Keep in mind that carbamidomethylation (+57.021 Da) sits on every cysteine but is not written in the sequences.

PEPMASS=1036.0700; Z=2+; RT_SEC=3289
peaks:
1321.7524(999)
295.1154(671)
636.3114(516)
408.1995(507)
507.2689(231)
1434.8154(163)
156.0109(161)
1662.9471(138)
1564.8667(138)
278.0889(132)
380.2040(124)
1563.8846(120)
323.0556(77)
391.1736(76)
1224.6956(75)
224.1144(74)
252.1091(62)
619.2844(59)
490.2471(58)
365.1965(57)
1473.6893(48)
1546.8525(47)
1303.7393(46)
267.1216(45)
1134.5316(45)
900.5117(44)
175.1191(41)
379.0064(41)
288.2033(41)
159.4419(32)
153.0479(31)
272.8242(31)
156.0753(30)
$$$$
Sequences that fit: {"(+43.01)-NHLVEIPPNLPSSLVELR at M+1": "probable, 90%"}
Calculated monoisotopic mass: 2069.1269 Da
Cleavages seen: 9 of 17
Order not shown by the fragments: N1-H2, P8-L10, P11-E16
Explained peaks: 175.1191 (y1); 267.1216 (a2); 278.0889 (b2-NH3); 288.2033 (y2); 295.1154 (b2); 380.2040 (a3); 391.1736 (b3-NH3); 408.1995 (b3); 507.2689 (b4); 619.2844 (b5-NH3); 636.3114 (b5); 900.5117 (y8); 1224.6956 (y11); 1303.7393 (y12-H2O); 1321.7524 (y12); 1546.8525 (y14-NH3); 1563.8846 (y14); 1662.9471 (y15)

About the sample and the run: This one is from Homo sapiens. Experimental condition: material: lung tissue; clinical group: adjacent non-tumor lung; method: label-free LC-MS/MS, Q Exactive, basic reversed-phase fractionation; fraction: bRPLC fraction 11. Proteolysis was carried out with trypsin. Frag. method: HCD.